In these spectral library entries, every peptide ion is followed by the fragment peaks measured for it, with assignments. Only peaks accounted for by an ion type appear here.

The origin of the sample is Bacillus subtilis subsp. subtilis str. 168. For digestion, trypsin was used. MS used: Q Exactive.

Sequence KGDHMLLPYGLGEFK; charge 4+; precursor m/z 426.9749
104.053=17 immonium M
120.081=23 immonium F
129.103=36 y1-H2O
136.076=100 immonium Y
147.113=29 y1
171.113=9 GL internal
294.182=62 y2
318.146=10 PYG internal
398.213=11 b7^2
438.214=9 b4
480.247=59 y4
650.350=14 y6
682.335=11 b6
795.416=24 b7
Match probability: 99%

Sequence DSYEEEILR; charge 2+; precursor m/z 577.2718
102.055=3 immonium E
136.076=100 immonium Y
158.091=2 y1-NH3
175.071=13 a2
175.119=20 y1
203.066=4 b2
265.118=8 YE-CO internal
288.202=7 y2
293.113=9 YE internal
348.119=4 b3-H2O
401.289=5 y3
530.333=7 y4
659.369=21 y5
770.402=7 y6-H2O
788.411=27 y6
951.475=9 y7
Match probability: 99%

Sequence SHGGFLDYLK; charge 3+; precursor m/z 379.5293
110.071=21 immonium H
120.081=100 immonium F
129.102=53 y1-H2O
130.086=37 y1-NH3
136.075=53 immonium Y
147.113=86 y1
195.088=8 HG internal
225.099=53 b2
229.116=9 LD internal
251.103=71 DY-CO internal
260.197=39 y2
279.098=60 DY internal
282.120=15 b3
339.142=45 b4
423.259=19 y3
458.214=50 a5
486.209=64 b5
538.286=45 y4
Match probability: 99%

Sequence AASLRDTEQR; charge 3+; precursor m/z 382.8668
101.072=2 immonium Q
102.055=5 immonium E
112.087=7 immonium R-NH3
115.087=100 a2
131.081=8 AS-CO internal
141.066=5 AS-H2O internal
143.082=35 b2
157.109=3 y1-H2O
158.092=8 y1-NH3
159.076=6 AS internal
173.129=36 SL-CO internal
175.119=30 y1
201.124=10 SL internal
212.103=2 b3-H2O
230.114=2 b3
285.166=4 y2-H2O
286.150=7 y2-NH3
303.177=64 y2
357.224=3 SLR internal
432.224=2 y3
533.269=30 y4
648.296=14 y5
787.369=14 y6-NH3
1004.512=56 y8
1057.532=8 y9-H2O
1075.553=30 y9
Match probability: 99%